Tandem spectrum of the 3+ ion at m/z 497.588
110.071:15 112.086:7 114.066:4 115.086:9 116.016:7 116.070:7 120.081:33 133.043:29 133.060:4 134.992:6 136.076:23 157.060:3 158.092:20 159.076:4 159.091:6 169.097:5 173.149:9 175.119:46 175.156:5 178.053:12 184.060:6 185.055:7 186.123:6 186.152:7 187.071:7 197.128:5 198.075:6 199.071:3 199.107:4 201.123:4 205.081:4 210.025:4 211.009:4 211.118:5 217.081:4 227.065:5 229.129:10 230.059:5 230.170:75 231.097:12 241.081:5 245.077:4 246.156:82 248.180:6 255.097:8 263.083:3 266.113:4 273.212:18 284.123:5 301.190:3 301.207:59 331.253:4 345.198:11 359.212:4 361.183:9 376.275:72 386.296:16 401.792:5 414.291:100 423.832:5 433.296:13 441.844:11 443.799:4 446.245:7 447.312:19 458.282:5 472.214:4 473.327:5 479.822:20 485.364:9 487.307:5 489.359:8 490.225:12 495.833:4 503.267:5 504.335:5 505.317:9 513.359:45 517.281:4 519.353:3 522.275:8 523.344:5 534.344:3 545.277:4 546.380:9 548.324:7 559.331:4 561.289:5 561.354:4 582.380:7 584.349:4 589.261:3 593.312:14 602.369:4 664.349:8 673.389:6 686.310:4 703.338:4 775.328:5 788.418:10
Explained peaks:
112.086,imm. R-NH3
133.043,imm. C(cam)
158.092,y(1)-NH3
175.119,y(1)
229.129,y(2)-NH3
230.170,intact tag
246.156,y(2)
273.212,a(1)
301.207,b(1)
361.183,y(3)
386.296,a(2)
414.291,b(2)
472.214,y(4)-H2O
485.364,a(3)
490.225,y(4)
513.359,b(3)
673.389,b(4)
686.310,y(6)-NH3
703.338,y(6)
788.418,b(5)
Peptide call: (+229.16)-ALVC(+57.02)DNVEDAR
Probability correct: 99%
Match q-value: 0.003
Protein: Structural maintenance of chromosomes protein 1A (SMC1A, Q14683)
Protein positions: 616-626
Protein's organism: Homo sapiens
Observed mass: 1489.742 Da
Peptide ends: one end was not made by the enzyme
Stretches of unproven order: N6-V7

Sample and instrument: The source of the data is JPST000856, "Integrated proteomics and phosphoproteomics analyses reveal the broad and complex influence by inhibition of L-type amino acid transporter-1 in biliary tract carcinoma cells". Biological source: Homo sapiens. Digestion of the proteins employed trypsin. The peptides were measured on Q Exactive.